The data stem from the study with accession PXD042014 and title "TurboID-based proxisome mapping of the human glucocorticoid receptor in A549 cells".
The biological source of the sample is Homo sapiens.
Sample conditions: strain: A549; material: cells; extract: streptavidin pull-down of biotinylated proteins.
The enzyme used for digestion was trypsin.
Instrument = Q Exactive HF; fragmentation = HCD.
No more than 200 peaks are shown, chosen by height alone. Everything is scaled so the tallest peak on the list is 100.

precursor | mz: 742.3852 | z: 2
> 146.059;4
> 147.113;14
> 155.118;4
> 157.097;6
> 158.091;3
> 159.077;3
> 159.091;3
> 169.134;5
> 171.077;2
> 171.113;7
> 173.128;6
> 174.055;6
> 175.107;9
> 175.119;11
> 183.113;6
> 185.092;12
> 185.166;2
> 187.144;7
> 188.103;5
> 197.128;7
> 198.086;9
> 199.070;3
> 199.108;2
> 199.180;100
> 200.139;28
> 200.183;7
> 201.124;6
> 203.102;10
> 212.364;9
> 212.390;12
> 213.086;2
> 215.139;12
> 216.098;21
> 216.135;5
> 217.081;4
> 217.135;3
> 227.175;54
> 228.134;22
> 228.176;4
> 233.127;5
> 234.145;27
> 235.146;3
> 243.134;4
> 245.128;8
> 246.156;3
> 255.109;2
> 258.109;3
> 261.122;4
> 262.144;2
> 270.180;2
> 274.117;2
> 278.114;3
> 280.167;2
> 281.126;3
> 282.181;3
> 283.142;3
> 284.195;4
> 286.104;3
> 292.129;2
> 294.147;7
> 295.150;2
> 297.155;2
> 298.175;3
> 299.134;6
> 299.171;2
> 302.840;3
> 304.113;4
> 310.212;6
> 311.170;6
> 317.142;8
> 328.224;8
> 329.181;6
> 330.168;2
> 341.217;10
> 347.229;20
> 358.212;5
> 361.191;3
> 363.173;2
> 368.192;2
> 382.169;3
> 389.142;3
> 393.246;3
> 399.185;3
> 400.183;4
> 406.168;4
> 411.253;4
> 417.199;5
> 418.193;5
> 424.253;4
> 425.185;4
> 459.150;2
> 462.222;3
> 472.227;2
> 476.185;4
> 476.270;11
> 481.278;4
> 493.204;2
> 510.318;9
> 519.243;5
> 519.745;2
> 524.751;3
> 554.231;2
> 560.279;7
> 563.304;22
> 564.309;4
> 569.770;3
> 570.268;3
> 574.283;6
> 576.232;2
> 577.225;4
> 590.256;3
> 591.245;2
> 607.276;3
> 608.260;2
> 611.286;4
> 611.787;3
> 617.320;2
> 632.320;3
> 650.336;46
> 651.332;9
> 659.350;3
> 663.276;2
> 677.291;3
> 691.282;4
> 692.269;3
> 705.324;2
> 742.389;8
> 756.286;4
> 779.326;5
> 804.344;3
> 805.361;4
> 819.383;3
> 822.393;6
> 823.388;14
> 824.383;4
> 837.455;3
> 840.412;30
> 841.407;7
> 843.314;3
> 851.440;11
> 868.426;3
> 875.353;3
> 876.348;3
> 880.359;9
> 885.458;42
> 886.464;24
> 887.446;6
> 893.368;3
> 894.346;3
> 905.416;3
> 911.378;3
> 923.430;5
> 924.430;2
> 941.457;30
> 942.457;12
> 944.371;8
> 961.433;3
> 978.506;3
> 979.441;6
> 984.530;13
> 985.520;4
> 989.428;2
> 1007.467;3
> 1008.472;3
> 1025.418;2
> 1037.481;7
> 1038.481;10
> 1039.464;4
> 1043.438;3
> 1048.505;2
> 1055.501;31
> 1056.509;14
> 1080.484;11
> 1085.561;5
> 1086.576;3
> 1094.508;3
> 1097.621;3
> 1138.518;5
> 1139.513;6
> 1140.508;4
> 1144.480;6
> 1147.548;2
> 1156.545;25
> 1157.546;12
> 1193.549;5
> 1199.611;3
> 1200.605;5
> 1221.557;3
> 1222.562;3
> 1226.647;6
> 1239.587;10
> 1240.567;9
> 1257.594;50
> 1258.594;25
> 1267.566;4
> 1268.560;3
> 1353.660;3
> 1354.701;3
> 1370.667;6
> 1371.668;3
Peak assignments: y1 +K at 147.113, y2 +S at 234.145, y3 +L at 347.229, y4 +E at 476.270, y5 +S at 563.304, y6 +S at 650.336, y7 +W[+3.9949] at 840.412, y8 +T at 941.457, y9 +N at 1055.501, y10 +T at 1156.545, y11 +T at 1257.594, y12 +L at 1370.667, b2 +IL at 227.175, b3 +T at 328.224, y2-H2O at 216.135, y6-H2O at 632.320, y7-H2O at 822.393, y7-NH3 at 823.388, y8-H2O 2+ at 462.222, y9-H2O at 1037.481, y9-NH3 at 1038.481, y10-NH3 at 1139.513, y10-H2O 2+ at 569.770, y10-NH3 2+ at 570.268, y11-H2O at 1239.587, y11-NH3 at 1240.567, y12-NH3 at 1353.660, b3-H2O at 310.212, a2 at 199.180, prec 2+ at 742.389, int LS-CO at 173.128, int TT-CO at 175.107, int LS-H2O at 183.113, int TT-H2O at 185.092, int LT-CO at 187.144, int TN-CO at 188.103, int LT-H2O at 197.128, int TN-H2O at 198.086, int SE-H2O at 199.070, int LS at 201.124, int TT at 203.102, int LT at 215.139, int TN at 216.098, int SE at 217.081, int EL at 243.134, int TW[+3.9949]-H2O at 274.117, int W[+3.9949]S at 278.114, int SSE-H2O at 286.104, int TW[+3.9949] at 292.129, int SSE at 304.113, int SEL at 330.168, int SSEL at 417.199, int TTNT at 418.193, int NTW[+3.9949]S at 493.204, Imm-W at 159.091, a2 isotope at 200.183, b2 isotope at 228.176, y2 isotope at 235.146, y5 isotope at 564.309, y8 isotope at 942.457, y9 isotope at 1056.509, y10-NH3 isotope at 1140.508, y10 isotope at 1157.546, y11 isotope at 1258.594, y12 isotope at 1371.668
Sequence: ILTTNTW[+3.9949]SSELSK
How sure: 0.90
Mods: oxidation to kynurenine on W7 | Elemental formula: C64H106N16O24 | Cleavages seen: 12 of 12 | From protein: UDP-glucose 6-dehydrogenase (UGDH, O60701) | Taxon: Homo sapiens | Residues whose order the peaks leave open: none